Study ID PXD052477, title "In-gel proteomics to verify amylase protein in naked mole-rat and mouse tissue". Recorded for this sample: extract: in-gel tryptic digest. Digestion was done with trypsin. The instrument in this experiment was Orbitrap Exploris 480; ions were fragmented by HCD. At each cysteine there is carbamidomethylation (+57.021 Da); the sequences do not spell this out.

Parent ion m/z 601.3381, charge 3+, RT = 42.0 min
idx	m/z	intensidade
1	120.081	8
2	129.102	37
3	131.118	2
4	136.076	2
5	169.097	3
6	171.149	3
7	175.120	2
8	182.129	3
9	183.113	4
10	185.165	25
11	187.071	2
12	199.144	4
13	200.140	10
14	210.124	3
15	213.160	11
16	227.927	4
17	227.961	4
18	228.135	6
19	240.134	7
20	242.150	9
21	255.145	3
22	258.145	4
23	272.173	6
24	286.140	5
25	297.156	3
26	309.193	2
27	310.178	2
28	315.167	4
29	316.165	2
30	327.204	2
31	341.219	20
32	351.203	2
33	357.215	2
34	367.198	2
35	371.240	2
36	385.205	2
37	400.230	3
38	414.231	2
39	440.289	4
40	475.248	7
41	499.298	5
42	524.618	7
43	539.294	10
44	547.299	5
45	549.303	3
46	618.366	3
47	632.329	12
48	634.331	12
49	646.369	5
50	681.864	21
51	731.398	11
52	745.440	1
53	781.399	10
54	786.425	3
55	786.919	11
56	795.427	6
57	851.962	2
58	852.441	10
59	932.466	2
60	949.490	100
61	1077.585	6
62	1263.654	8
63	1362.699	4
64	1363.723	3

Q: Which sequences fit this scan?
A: VLQVVGEKPAFSFQPR (prob. 99%)

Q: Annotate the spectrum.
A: y_8 = 949.490, a_2 = 185.165, y_12++ = 681.864, b_3 = 341.219, y_5 = 634.331, y_11++ = 632.329, y_13++ = 731.398, b_2 = 213.160, y_14-NH3++ = 786.919, y_6 = 781.399, y_7 = 852.441, internal QV-CO = 200.140, y_9++ = 539.294, internal LQ = 242.150, y_11 = 1263.654, imm F = 120.081, internal EK-H2O = 240.134, y_8++ = 475.248, internal QV = 228.135, y_2 = 272.173, y_14++ = 795.427, y_9 = 1077.585, y_4 = 547.299, internal VGE = 286.140, b_4 = 440.289, internal EK = 258.145, internal GEK = 315.167, internal VV = 199.144, y_14-H2O++ = 786.425, y_3 = 400.230, internal GEK-H2O = 297.156, internal VV-CO = 171.149, internal PA = 169.097, y_2-NH3 = 255.145, internal GE = 187.071, y_8-NH3 = 932.466, y_15++ = 851.962, internal PAF = 316.165, y_1 = 175.120, internal QVV = 327.204

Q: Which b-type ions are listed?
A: b2, b3 and b4.